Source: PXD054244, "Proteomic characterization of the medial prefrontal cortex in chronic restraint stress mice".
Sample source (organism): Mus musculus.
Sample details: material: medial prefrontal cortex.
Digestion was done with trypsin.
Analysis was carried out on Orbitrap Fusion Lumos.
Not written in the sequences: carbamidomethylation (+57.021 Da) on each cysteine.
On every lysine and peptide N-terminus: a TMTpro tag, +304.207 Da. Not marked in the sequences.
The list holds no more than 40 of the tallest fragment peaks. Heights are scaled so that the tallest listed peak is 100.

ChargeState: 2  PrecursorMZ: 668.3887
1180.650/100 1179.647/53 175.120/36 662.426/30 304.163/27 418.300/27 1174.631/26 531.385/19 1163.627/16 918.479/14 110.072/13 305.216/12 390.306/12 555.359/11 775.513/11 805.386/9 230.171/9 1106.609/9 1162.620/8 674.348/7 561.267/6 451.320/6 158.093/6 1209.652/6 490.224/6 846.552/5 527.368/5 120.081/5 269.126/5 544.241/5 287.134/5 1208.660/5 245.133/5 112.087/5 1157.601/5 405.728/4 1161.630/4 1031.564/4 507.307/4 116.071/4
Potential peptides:
#1 LLMIAGEER: confident
Modifications: only the fixed ones
Monoisotopic mass: 1334.7553 Da
Matched intensity: 45%
Bonds covered: 7 of 8
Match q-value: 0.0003
Source protein: Citron Rho-interacting kinase (Cit, P49025)
Residues: 1670-1678
Organism: Mus musculus
Neutral mass: 1334.763 Da
Assigned peaks:
1180.650/100 [?] 1179.647/53 [?] 175.120/36 [y1] 662.426/30 [b3] 304.163/27 [y2] 418.300/27 [b1] 1174.631/26 [?] 531.385/19 [b2] 1163.627/16 [?] 918.479/14 [y8] 110.072/13 [?] 305.216/12 [intact tag] 390.306/12 [a1] 555.359/11 [?] 775.513/11 [b4] 805.386/9 [y7] 230.171/9 [?] 1106.609/9 [?] 1162.620/8 [?] 674.348/7 [y6] 561.267/6 [y5] 451.320/6 [?] 158.093/6 [y1-NH3] 1209.652/6 [?] 490.224/6 [y4] 846.552/5 [b5] 527.368/5 [?] 120.081/5 [?] 269.126/5 [?] 544.241/5 [y5-NH3] 287.134/5 [y2-NH3] 1208.660/5 [?] 245.133/5 [LM internal] 112.087/5 [R-NH3 immonium] 1157.601/5 [?] 405.728/4 [?] 1161.630/4 [?] 1031.564/4 [?] 507.307/4 [?] 116.071/4 [?]